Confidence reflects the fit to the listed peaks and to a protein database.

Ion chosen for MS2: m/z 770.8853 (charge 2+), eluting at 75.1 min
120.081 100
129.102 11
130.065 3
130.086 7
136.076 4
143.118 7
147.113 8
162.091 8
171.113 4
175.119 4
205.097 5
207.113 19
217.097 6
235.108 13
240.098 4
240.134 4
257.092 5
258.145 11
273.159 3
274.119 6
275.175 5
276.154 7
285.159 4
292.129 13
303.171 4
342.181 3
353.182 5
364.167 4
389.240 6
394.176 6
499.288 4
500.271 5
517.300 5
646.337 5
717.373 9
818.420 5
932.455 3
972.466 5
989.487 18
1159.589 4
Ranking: {"FSFGLGNTAEQIEK": "99%"}
Chemical formula: C69H105N17O23 | Precursor error: -0.6 ppm | Intensity explained: 82% | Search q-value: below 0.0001 | Species: Priestia megaterium
What each peak is: y1 at 147.113; y2 at 276.154; y3 at 389.240; y4 at 517.300; y5 at 646.337; y6 at 717.373; y7 at 818.420; y8 at 932.455; y9 at 989.487; y11 at 1159.589; b2 at 235.108; y1-H2O at 129.102; y1-NH3 at 130.086; y2-H2O at 258.145; y4-H2O at 499.288; y4-NH3 at 500.271; y9-NH3 at 972.466; b2-H2O at 217.097; b3-H2O at 364.167; a2 at 207.113; int(GL-CO) at 143.118; int(GL) at 171.113; int(FG) at 205.097; int(SFG-H2O) at 274.119; int(SFG) at 292.129; imm F at 120.081

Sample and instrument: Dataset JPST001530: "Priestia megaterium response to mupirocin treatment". Sample source (organism): Priestia megaterium NBRC 15308 = ATCC 14581. Digested with trypsin. Data acquired on Q Exactive.